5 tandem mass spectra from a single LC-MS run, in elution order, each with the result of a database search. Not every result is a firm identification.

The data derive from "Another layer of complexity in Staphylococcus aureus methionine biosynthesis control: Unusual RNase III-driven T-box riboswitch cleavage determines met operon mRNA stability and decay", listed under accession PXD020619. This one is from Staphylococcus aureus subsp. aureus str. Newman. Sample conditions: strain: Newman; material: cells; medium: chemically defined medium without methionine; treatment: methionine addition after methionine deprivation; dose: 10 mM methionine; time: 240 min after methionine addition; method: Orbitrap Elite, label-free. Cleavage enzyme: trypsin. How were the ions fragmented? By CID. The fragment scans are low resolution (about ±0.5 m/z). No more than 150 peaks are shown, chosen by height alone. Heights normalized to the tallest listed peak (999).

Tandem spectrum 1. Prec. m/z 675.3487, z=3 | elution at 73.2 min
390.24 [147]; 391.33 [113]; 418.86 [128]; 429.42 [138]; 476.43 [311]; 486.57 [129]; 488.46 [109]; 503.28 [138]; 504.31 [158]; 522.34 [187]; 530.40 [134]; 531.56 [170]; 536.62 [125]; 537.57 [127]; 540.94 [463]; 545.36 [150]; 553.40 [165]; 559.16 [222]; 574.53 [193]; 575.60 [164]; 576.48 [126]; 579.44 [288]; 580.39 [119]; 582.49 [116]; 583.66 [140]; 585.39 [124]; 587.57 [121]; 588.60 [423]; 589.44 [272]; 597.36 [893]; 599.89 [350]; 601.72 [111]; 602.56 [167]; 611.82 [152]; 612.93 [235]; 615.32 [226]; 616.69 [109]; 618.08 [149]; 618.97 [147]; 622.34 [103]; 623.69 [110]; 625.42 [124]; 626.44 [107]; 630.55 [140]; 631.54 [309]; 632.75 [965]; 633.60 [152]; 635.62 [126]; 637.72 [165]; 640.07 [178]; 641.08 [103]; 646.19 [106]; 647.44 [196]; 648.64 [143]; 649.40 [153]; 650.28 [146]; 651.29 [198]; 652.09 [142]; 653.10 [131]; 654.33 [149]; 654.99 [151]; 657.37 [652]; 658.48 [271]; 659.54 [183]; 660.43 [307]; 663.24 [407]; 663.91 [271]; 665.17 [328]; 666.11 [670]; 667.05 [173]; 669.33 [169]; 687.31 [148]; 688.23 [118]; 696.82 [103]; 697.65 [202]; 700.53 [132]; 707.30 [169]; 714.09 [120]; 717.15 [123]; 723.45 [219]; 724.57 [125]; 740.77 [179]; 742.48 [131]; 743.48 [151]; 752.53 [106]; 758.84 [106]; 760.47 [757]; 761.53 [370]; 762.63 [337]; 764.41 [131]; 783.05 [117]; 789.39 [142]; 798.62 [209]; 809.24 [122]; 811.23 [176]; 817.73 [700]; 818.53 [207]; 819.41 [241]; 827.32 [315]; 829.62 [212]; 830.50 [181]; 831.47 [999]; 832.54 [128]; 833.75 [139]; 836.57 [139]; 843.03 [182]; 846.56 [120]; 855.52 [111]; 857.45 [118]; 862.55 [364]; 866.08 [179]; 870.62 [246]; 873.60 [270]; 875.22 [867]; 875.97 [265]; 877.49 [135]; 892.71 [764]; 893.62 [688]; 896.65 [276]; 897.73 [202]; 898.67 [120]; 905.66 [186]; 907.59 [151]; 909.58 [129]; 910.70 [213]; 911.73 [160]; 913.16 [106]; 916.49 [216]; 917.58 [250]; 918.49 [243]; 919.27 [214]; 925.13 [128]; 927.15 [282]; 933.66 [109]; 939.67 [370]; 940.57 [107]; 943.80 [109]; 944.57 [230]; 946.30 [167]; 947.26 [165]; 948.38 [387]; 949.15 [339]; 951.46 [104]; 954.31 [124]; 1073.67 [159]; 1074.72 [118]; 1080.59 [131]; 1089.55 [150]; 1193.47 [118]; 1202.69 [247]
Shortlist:
1. TKHNLEIDELAQ[+0.9840]QLNEK (fair, 80%)
2. TKHNLEIDELAQQ[+0.9840]LNEK (speculative, 15%)
From protein: Uncharacterized protein (NWMN_0365, A0A0H3K6X7); Precursor neutral mass: 2023.024 Da
Fragment annotation, assuming the first: 390.24 = y3, 503.28 = y4, 631.54 = y5, 760.47 = y6, 831.47 = y7, 944.57 = y8, 1073.67 = y9, 537.57 = y9^2, 829.62 = y14^2, 723.45 = b6, 836.57 = b7, 951.46 = b8, 476.43 = b8^2, 1080.59 = b9, 540.94 = b9^2, 597.36 = b10^2, 632.75 = b11^2, 697.65 = b12^2, 875.22 = b15^2, 939.67 = b16^2, 724.57 = b6 M+1, 832.54 = y7 M+1, 1074.72 = y9 M+1

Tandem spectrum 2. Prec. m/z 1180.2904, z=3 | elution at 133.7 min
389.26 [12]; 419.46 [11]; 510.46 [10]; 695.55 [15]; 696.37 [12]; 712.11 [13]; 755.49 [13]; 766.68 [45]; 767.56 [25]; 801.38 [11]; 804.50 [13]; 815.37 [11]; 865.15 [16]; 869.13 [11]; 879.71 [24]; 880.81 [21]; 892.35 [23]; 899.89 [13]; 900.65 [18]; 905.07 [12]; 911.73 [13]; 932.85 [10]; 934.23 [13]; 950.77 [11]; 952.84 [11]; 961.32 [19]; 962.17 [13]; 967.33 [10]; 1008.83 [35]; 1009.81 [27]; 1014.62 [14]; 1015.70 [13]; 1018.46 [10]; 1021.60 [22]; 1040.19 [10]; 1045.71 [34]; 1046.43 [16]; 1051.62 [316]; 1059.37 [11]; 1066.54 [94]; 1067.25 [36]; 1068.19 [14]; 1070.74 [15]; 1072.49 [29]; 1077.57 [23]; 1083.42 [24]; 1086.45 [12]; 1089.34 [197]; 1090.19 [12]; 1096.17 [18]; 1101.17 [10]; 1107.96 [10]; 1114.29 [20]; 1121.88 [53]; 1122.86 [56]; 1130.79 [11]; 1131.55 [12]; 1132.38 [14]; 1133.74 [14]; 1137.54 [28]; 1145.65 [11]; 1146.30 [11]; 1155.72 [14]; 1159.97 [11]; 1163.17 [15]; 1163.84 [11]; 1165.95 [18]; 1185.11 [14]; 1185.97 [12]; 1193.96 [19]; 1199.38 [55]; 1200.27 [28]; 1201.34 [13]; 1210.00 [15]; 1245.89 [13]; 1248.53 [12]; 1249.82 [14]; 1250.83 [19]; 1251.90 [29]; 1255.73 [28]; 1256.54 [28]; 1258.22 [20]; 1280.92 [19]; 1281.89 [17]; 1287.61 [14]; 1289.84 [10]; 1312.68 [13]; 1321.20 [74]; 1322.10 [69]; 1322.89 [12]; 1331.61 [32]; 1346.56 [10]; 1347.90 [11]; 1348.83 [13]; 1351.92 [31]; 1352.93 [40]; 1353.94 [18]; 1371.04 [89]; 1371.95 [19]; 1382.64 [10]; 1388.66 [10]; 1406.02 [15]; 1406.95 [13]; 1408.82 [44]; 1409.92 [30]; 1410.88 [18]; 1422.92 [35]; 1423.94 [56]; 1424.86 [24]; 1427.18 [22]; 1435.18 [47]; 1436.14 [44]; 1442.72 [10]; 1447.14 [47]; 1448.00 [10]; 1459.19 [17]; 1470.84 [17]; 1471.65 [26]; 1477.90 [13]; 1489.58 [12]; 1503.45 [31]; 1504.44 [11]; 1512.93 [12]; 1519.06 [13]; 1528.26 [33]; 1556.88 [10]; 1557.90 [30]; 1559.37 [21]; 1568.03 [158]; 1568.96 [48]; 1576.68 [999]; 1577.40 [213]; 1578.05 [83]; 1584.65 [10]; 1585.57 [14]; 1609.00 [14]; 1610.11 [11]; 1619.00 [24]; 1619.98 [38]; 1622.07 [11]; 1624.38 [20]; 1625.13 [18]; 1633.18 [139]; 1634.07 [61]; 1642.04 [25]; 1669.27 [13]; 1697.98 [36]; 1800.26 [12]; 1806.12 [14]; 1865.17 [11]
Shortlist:
1. [+57.0215]-FALPNAEVMIHQPLGGAQGQATEIEIAANHILK (speculative, 30%)
2. anything else (fair, 70%)
Precursor neutral mass: 3537.849 Da
Fragment annotation: 766.68 = y7, 879.71 = y8, 1121.88 = y10, 1351.92 = y12, 1066.54 = y21^2, 1321.20 = y25^2, 1435.18 = y27^2, 1408.82 = b12, 1619.00 = b14, 767.56 = y7 M+1, 1409.92 = b12 M+1

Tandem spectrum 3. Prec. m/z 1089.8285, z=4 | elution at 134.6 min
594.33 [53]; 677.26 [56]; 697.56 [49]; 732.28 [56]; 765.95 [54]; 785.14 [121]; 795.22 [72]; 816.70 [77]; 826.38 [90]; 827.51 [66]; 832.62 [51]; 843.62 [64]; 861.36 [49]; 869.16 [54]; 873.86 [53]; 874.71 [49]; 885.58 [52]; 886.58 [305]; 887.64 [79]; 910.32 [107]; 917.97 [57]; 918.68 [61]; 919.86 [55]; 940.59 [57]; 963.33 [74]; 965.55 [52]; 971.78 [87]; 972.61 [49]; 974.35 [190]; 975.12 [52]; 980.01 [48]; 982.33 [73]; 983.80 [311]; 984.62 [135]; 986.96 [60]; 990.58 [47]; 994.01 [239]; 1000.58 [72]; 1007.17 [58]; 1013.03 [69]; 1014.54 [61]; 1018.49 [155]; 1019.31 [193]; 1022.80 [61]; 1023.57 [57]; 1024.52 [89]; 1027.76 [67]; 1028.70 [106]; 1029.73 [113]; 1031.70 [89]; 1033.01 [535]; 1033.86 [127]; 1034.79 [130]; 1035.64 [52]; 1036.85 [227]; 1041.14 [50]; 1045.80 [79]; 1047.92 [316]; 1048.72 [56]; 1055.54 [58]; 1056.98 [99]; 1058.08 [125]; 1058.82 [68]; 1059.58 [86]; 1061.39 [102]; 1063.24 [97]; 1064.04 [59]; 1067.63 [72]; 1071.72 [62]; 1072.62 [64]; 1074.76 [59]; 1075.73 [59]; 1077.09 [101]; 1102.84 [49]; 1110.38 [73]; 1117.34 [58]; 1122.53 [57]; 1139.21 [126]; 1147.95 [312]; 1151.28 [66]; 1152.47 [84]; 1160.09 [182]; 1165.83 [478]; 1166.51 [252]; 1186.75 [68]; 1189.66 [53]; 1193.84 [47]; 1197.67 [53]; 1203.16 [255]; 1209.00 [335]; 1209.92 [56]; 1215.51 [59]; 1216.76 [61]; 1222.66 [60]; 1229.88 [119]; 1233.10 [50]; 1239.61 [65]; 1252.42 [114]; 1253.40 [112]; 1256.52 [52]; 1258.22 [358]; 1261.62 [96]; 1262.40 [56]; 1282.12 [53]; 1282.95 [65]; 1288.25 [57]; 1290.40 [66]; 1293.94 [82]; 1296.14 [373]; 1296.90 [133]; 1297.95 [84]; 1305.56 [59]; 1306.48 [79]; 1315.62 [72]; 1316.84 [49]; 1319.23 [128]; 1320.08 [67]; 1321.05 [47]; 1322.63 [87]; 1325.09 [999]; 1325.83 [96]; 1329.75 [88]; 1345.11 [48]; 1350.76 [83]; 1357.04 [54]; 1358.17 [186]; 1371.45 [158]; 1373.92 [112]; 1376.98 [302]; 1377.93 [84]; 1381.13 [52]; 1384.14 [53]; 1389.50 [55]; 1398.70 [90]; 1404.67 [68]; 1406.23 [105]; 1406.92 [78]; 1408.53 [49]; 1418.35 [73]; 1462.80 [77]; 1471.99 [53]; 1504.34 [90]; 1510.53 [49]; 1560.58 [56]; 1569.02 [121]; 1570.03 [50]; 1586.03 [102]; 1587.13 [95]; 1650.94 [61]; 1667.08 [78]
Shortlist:
1. NIGVSNFEPEHLEALLAQVSIKPVINQVEYHPYLTQHK via the M+1 peak (tentative, 60%)
2. N[+0.9840]IGVSNFEPEHLEALLAQVSIKPVINQVEYHPYLTQHK (speculative, 10%)
3. NIGVSNFEPEHLEALLAQVSIKPVIN[+0.9840]QVEYHPYLTQHK (speculative, 5%)
4. anything else (speculative, 25%)
Precursor neutral mass: 4355.285 Da (M+1 peak)
Fragment annotation, assuming the first: 886.58 = y7, 1315.62 = y10, 983.80 = y16^2, 1047.92 = y17^2, 1147.95 = y19^2, 1261.62 = y21^2, 1165.83 = y30^3, 1209.00 = y31^3, 1325.09 = y34^3, 1376.98 = y36^3, 732.28 = b7, 861.36 = b8, 1650.94 = b15, 1031.70 = b19^2, 1293.94 = b24^2, 887.64 = y7 M+1

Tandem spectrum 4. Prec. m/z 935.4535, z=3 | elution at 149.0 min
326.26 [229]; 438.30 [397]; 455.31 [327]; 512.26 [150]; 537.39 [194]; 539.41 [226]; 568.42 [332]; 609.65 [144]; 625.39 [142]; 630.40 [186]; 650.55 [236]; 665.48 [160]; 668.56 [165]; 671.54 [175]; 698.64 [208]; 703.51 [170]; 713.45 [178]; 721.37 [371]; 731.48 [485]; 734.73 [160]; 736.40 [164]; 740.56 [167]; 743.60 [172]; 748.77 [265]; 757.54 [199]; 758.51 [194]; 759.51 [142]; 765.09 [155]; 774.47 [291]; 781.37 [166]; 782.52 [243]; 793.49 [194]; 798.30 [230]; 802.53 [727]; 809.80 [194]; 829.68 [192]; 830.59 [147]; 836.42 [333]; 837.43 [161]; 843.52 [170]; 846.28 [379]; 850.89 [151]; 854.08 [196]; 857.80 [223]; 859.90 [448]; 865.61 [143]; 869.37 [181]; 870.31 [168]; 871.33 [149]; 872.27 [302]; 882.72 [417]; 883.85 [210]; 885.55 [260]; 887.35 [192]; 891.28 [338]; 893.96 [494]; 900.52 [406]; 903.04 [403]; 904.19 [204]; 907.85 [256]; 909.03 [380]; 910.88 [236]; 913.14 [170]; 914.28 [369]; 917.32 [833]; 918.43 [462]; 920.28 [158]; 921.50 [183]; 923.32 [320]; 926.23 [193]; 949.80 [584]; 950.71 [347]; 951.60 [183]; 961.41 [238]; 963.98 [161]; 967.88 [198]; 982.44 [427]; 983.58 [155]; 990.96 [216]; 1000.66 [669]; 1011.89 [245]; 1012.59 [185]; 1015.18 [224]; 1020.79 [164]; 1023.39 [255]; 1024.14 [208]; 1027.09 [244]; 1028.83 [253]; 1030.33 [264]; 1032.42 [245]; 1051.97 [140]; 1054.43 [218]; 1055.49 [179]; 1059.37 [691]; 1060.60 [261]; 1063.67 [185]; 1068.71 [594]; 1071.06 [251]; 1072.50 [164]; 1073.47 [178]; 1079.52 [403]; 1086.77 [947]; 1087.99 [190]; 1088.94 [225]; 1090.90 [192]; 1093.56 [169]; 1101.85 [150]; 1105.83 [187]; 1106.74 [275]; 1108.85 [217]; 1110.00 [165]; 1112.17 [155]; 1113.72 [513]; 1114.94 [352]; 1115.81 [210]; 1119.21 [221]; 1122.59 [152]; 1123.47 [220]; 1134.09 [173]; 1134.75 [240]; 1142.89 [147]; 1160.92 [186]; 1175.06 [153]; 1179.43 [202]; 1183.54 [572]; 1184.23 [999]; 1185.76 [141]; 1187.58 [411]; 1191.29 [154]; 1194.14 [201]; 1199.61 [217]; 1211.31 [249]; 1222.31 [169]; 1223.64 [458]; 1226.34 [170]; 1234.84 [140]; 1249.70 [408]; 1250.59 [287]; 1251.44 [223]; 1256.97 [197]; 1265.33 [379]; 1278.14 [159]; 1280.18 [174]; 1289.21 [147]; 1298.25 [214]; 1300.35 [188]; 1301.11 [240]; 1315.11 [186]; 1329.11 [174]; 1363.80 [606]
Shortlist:
1. ATEEQAQELLN[+0.9840]NVNYFGTMLVYAGK (tentative, 55%)
2. ATEEQAQELLNN[+0.9840]VNYFGTMLVYAGK (tentative, 40%)
From protein: Phosphate acetyltransferase (pta, P65862); Precursor neutral mass: 2803.339 Da
Fragment annotation, assuming the first: 438.30 = y4, 537.39 = y5, 650.55 = y6, 882.72 = y8, 1086.77 = y10, 1249.70 = y11, 1363.80 = y12, 903.04 = y16^2, 1024.14 = y18^2, 1187.58 = y21^2, 630.40 = b6, 1000.66 = b9, 1113.72 = b10, 721.37 = b13^2, 859.90 = b15^2, 1012.59 = b18^2, 1134.75 = b20^2, 1184.23 = b21^2, 883.85 = y8 M+1, 1250.59 = y11 M+1

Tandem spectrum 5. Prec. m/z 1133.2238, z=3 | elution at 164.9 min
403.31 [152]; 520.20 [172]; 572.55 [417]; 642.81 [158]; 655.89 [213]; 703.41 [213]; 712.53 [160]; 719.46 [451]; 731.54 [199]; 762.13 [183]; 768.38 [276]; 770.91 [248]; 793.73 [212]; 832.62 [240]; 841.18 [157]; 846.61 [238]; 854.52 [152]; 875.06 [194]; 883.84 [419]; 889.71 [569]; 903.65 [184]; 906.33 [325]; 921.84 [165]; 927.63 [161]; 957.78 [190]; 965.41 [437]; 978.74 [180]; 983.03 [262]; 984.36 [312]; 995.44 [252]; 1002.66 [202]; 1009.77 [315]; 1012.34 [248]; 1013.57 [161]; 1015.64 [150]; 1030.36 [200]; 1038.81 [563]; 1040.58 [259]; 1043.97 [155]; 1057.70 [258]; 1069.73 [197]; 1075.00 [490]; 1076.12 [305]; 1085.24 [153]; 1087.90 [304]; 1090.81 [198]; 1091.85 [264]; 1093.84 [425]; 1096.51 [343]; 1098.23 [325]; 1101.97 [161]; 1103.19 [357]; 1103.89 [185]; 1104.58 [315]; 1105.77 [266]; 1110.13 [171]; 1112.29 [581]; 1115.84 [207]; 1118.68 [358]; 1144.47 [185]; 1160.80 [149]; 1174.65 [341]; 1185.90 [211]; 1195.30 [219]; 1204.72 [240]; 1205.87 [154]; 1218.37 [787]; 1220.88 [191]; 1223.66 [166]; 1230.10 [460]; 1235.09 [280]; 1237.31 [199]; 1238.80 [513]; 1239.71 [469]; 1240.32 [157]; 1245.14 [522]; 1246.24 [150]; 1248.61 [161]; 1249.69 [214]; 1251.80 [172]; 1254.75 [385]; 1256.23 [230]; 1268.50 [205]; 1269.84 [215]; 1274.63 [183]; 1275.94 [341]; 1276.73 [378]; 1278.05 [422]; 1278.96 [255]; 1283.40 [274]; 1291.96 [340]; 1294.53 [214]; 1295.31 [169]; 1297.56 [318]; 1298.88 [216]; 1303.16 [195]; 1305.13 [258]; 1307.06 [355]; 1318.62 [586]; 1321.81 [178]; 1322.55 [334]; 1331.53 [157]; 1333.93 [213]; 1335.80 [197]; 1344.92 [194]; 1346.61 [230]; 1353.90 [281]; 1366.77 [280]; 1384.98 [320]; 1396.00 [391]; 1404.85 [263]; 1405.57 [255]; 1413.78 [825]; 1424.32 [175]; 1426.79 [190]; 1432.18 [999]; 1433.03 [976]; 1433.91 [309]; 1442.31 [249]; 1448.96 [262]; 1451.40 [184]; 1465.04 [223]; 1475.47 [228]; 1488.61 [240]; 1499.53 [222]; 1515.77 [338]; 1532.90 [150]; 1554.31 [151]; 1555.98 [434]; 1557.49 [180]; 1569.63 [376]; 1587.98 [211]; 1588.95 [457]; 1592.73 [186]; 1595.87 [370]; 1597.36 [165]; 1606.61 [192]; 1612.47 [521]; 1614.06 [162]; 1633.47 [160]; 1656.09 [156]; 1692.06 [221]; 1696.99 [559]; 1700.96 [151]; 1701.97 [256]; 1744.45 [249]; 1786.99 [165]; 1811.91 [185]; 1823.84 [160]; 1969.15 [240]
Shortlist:
1. FHTDVMGDVTTNIGVITYDNENAGLFGINLR via the M+1 peak (fair, 75%)
2. FHTDVMGDVTTNIGVITYDN[+0.9840]ENAGLFGINLR (speculative, 5%)
3. anything else (speculative, 20%)
Precursor neutral mass: 3396.650 Da (M+1 peak)
Fragment annotation, assuming the first: 572.55 = y5, 719.46 = y6, 832.62 = y7, 889.71 = y8, 1075.00 = y10, 1595.87 = y14, 1696.99 = y15, 1333.93 = y25^2, 1448.96 = y27^2, 731.54 = b6, 903.65 = b8, 1002.66 = b9, 1204.72 = b11, 1318.62 = b12, 1587.98 = b15, 1700.96 = b16, 1254.75 = b23^2, 1283.40 = b24^2, 1057.70 = y10-17, 1076.12 = y10 M+1, 1205.87 = b11 M+1